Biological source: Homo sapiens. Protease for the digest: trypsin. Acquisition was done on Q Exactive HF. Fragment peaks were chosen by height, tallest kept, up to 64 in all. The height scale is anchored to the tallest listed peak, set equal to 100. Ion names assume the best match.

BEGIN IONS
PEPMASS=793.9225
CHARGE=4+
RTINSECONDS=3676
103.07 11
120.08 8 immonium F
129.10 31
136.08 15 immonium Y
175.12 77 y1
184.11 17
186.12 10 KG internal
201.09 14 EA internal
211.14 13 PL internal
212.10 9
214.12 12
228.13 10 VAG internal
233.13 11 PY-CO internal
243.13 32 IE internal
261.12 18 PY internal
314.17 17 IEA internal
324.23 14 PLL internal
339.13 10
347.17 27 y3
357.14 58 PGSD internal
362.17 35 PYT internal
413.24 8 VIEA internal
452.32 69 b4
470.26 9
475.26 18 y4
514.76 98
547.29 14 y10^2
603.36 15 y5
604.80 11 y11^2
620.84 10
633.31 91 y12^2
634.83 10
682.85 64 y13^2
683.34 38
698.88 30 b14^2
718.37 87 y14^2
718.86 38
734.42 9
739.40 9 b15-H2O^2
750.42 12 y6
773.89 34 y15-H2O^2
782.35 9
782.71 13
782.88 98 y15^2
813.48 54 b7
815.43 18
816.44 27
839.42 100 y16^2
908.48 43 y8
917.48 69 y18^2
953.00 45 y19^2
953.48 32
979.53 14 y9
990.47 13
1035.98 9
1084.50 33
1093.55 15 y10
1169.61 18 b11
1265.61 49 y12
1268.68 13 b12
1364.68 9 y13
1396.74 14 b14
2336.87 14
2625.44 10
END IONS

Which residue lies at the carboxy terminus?
Arginine [R].

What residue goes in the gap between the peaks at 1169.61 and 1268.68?
For a gap of 99.07, the match is valine (V), with residue mass 99.07.

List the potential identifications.
KPLLPYTPGSDVAGVIEAVGDNASAFKKGDR
How sure: 99%

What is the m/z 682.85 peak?
m/z 682.85 is due to y13^2, that is, the last 13 residues (VGDNASAFKKGDR), charge 2+.

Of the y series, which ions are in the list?
y1, y3, y4, y5, y6, y8, y9, y10, y11, y12, y13, y14, y15, y16, y18 and y19.

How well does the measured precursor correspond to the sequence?
Calc. m/z 793.9214, error +1.4 ppm.

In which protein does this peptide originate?
Quinone oxidoreductase (CRYZ, Q08257), residues 62 to 92.